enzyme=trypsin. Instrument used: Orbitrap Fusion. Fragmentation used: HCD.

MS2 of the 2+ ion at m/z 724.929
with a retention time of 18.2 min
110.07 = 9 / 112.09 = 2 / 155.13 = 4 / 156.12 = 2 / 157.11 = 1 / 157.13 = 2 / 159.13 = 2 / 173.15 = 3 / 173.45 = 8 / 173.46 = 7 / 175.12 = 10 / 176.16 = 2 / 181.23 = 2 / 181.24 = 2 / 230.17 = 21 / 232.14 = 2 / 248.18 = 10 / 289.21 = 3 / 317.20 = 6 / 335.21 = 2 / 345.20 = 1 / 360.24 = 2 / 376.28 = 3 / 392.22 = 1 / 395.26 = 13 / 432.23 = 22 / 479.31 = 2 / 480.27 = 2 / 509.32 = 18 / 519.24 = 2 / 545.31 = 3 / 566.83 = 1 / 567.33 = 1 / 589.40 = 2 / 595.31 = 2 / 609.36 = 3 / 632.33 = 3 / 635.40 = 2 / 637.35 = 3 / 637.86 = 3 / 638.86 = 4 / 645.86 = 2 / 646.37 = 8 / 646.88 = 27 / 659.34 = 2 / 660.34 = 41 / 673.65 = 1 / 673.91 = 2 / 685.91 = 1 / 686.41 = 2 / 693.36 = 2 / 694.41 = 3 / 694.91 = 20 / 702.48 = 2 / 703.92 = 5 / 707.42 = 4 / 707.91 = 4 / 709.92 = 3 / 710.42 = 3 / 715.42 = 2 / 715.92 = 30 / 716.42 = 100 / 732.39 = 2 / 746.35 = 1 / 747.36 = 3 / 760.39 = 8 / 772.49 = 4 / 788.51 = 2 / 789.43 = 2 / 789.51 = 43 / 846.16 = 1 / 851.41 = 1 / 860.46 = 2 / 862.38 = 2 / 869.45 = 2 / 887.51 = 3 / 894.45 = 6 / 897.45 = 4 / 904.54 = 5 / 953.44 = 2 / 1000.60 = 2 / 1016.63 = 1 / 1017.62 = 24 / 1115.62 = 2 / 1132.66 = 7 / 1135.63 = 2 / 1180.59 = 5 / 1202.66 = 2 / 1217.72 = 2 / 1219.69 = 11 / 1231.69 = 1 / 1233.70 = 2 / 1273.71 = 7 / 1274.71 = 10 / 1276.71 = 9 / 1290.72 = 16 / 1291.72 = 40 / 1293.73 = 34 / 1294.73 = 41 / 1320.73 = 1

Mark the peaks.
112.09 → imm. R-NH3
157.11 → y1-H2O
175.12 → y1
230.17 → tag ion
232.14 → y2
289.21 → a1
317.20 → b1
395.26 → y5²⁺
432.23 → b2
509.32 → y7²⁺
545.31 → b3
566.83 → y8²⁺
567.33 → y8²⁺ 13C
589.40 → y3
609.36 → b7²⁺
660.34 → b4
702.48 → y4
715.92 → p-H2O²⁺
716.42 → p-NH3²⁺
772.49 → y5-NH3
789.51 → y5
860.46 → b6
887.51 → y6-NH3
904.54 → y6
1000.60 → y7-NH3
1017.62 → y7
1115.62 → y8-NH3
1132.66 → y8
1217.72 → b7

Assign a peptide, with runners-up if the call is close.
[TMT6plex]-SDLDSLK[TMT6plex]GR (99%)

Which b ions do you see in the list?
b1, b2, b3, b4, b6 and b7.